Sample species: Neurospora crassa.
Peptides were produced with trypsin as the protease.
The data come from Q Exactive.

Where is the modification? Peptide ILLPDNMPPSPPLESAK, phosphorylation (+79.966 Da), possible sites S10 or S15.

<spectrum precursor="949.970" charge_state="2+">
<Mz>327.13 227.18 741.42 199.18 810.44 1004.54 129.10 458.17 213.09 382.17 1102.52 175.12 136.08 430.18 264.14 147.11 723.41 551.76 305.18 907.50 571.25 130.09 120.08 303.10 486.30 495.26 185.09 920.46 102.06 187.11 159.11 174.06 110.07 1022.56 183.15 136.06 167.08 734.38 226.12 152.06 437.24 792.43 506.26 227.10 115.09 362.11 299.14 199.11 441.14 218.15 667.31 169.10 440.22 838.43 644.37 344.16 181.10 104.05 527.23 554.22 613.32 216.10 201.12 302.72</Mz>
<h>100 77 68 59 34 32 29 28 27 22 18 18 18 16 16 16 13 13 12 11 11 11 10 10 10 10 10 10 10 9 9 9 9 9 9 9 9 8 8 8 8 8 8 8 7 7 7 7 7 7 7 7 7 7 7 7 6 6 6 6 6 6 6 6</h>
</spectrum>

The signal assigned to y3+ at 305.18, y6+ at 644.37 and y7+ at 741.42 is compatible with S10 and not with S15. The position is S10, as in ILLPDNMPPS(ph)PPLESAK.

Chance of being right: 99%
Fragment matches: PDN internal (327.13), b2+ (227.18), y7+ (741.42), a2+ (199.18), y8-H3PO4+ (810.44), y10-H3PO4+ (1004.54), y1-H2O+ (129.10), PDNM internal (458.17), y10+ (1102.52), y1+ (147.11), y7-H2O+ (723.41), y10++ (551.76), y3+ (305.18), y9-H3PO4+ (907.50), y1-NH3+ (130.09), imm E (102.06), PPLE internal (437.24), PPS(ph) internal (362.11), y2+ (218.15), LPDN internal (440.22), y6+ (644.37), imm M (104.05), y2-NH3+ (201.12)